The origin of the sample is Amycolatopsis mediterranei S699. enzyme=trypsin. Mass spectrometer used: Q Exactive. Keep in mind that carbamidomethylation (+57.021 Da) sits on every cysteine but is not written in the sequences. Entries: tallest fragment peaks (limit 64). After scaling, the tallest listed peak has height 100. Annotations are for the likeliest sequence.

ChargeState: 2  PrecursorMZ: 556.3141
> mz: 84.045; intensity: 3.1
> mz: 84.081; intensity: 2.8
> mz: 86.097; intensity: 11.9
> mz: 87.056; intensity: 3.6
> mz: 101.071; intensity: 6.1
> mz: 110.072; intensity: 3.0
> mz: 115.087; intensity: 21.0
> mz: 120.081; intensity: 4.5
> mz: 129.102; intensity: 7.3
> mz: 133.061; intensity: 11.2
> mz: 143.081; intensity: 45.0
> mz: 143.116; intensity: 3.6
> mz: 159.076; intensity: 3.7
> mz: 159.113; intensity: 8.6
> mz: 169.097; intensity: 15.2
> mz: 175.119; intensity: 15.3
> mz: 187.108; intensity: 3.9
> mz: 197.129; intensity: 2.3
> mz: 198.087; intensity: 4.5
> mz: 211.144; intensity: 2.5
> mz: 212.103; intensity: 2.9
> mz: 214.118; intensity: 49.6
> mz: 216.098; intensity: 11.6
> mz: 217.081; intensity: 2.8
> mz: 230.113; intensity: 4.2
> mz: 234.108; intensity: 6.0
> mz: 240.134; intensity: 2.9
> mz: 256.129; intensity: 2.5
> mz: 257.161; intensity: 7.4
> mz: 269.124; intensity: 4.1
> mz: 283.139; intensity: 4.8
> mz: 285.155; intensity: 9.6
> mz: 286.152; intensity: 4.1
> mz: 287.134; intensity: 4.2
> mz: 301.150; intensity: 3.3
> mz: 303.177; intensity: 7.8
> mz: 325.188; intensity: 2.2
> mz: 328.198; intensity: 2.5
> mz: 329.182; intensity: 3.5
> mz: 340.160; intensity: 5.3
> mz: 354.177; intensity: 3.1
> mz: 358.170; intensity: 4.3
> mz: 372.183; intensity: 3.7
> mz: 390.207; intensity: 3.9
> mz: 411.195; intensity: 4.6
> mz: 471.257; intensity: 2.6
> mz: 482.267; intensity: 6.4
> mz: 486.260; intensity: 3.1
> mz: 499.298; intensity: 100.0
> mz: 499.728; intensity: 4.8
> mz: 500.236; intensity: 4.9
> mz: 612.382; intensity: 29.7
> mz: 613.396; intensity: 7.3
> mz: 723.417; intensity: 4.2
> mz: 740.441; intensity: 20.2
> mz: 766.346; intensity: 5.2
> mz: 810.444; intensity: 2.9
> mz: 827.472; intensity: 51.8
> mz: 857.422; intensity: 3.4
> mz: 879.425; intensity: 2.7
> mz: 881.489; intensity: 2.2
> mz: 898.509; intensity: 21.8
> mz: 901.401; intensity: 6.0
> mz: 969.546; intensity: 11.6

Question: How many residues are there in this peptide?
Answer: Residue count: 11.

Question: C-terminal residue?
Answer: R, that is, arginine.

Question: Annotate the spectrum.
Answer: y1 = 175.119, y2 = 303.177, y4 = 499.298, y5 = 612.382, y6 = 740.441, y7 = 827.472, y8 = 898.509, y9 = 969.546, b2 = 143.081, b3 = 214.118, b4 = 285.155, b5 = 372.183, y2-NH3 = 286.152, y4-NH3 = 482.267, y6-NH3 = 723.417, y7-NH3 = 810.444, y8-NH3 = 881.489, b5-H2O = 354.177, a2 = 115.087, a4 = 257.161, int. AS = 159.076, int. PV = 197.129, int. SQ-H2O = 198.087, int. IP = 211.144, int. AAS-H2O = 212.103, int. SQ = 216.098, int. AAS = 230.113, int. ASQ-H2O = 269.124, int. ASQ = 287.134, int. AAAS = 301.150, int. PVQ = 325.188, int. SQI = 329.182, int. AASQ = 358.170, imm. Q-NH3 = 84.045, imm. L/I = 86.097, imm. Q = 101.071

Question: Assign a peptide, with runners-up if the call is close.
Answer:
1. AAAASQIPVQR: 0.99

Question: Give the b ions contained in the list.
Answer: b2, b3, b4 and b5.

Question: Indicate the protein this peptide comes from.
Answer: 3-oxoacyl-[acyl-carrier-protein] reductase (RAM_15980, A0A9R0U8E4), residues 208 to 218.